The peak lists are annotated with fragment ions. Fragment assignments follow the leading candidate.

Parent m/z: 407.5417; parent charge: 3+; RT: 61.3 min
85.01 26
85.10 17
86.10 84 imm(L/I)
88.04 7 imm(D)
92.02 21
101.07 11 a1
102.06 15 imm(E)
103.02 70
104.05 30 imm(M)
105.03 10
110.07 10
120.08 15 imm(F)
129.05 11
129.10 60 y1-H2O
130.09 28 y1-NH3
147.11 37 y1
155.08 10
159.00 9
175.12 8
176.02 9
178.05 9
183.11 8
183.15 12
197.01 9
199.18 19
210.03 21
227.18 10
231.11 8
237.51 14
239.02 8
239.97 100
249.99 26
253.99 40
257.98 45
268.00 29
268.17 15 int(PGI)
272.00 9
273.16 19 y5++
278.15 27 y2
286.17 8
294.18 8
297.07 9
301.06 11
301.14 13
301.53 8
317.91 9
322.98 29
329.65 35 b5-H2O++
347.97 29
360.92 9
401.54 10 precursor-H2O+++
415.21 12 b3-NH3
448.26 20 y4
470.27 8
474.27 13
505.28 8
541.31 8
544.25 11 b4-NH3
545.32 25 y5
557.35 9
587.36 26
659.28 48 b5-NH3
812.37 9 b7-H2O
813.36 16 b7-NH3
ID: QFREDPGIMK (highly likely, 90%)
PTMs: none | Molecular formula: C53H85N15O16S | Error: +1.1 ppm | Explained intensity: 41% | Measured neutral mass: 1219.603 Da | Residues whose order the peaks leave open: Q1-D5, G7-I8

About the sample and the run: Protein cleavage by trypsin. MS used: Q Exactive.